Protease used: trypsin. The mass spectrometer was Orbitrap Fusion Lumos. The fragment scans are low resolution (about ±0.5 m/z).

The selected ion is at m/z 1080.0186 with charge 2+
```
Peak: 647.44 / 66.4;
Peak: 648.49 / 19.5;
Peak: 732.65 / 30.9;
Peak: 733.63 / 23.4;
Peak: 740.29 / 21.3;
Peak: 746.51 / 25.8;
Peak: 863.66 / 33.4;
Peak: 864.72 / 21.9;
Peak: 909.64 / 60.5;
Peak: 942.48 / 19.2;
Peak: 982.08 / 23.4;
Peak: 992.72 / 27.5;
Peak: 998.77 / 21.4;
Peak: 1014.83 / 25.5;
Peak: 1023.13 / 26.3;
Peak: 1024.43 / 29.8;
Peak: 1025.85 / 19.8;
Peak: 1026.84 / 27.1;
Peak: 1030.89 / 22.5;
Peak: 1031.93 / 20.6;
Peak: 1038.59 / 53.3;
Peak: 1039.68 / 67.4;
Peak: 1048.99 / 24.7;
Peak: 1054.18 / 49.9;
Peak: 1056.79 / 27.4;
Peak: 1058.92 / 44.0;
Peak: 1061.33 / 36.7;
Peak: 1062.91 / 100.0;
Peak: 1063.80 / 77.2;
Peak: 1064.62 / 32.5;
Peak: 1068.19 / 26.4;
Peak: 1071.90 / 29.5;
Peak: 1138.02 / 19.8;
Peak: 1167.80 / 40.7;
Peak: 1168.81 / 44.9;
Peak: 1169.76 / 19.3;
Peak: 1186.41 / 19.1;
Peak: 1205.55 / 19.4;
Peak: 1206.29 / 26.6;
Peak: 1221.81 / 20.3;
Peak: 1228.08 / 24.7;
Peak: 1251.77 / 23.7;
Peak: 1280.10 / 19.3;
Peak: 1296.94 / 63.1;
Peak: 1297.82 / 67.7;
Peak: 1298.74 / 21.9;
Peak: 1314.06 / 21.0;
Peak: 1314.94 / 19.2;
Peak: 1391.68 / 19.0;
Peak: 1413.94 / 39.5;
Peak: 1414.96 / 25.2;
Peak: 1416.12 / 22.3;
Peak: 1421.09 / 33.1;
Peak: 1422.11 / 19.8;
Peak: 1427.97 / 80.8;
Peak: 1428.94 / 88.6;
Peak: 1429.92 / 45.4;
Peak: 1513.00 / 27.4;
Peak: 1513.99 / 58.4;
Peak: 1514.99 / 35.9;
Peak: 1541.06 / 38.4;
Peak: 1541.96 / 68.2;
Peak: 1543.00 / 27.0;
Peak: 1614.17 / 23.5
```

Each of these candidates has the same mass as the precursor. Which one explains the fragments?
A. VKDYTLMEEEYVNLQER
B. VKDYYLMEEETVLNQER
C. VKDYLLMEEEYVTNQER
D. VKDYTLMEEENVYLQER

Candidate C. Tally of matched b and y ions: 3 for A, 4 for B, 15 for C and 3 for D.

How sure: near certain
Assigned peaks: {"647.44": "y5+", "746.51": "y6+", "909.64": "y7+", "1038.59": "y8+", "1167.80": "y9+", "1296.94": "y10+", "1427.97": "y11+", "1541.06": "y12+", "1030.89": "y16++", "732.65": "b6+", "863.66": "b7+", "992.72": "b8+", "1413.94": "b11+", "1513.00": "b12+", "1614.17": "b13+", "648.49": "y5+ isotope", "864.72": "b7+ isotope", "1414.96": "b11+ isotope", "1428.94": "y11+ isotope"}